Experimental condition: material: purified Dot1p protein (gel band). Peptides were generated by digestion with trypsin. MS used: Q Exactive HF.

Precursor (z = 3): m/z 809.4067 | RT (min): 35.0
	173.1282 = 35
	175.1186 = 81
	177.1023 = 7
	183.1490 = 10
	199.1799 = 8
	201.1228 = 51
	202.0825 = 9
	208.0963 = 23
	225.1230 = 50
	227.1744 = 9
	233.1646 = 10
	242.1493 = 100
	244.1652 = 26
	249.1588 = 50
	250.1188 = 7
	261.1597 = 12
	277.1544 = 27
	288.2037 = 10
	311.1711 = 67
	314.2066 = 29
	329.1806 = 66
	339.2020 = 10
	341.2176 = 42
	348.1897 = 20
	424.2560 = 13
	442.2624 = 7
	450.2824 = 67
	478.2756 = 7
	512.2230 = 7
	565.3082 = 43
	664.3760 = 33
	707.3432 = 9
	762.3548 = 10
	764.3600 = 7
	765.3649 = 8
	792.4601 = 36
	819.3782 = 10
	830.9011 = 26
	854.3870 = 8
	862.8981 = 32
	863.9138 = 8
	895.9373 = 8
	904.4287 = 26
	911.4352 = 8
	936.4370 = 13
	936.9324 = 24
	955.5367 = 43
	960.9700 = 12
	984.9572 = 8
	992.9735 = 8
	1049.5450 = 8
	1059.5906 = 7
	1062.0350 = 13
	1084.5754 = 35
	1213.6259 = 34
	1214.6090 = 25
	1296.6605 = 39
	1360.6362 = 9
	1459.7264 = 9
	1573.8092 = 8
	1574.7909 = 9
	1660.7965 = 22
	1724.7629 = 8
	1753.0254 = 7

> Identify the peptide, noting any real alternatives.
1. LQSILFSNYM(ox)EEYKVDFKR (prob. 99%)

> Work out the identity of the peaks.
y1 = 175.1186, y3 = 450.2824, y4 = 565.3082, y5 = 664.3760, y6 = 792.4601, y7 = 955.5367, y7++ = 478.2756, y8 = 1084.5754, y9 = 1213.6259, y10 = 1360.6362, y11++ = 762.3548, y12++ = 819.3782, y13 = 1724.7629, y13++ = 862.8981, y14++ = 936.4370, y15++ = 992.9735, b2 = 242.1493, b3 = 329.1806, b4 = 442.2624, y10-CH4SO = 1296.6605, y11-CH4SO = 1459.7264, y13-CH4SO = 1660.7965, y13-CH4SO++ = 830.9011, y13-NH3++ = 854.3870, y14-CH4SO++ = 904.4287, y15-CH4SO++ = 960.9700, b2-NH3 = 225.1230, b3-H2O = 311.1711, b4-H2O = 424.2560, b9-NH3 = 1049.5450, int. SI-CO = 173.1282, int. IL-CO = 199.1799, int. SI = 201.1228, int. SN = 202.0825, int. IL = 227.1744, int. LF-CO = 233.1646, int. LF = 261.1597, int. SIL = 314.2066, int. LFS = 348.1897, y14++ isotope = 936.9324

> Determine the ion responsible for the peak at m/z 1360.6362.
The peak at m/z 1360.6362 belongs to y10, i.e. the last 10 residues (MEEYKVDFKR), charge 1+.

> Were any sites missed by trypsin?
2, namely after K14 and K18.

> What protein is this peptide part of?
Histone-lysine N-methyltransferase, H3 lysine-79 specific (DOT1, Q04089), residues 239 to 257.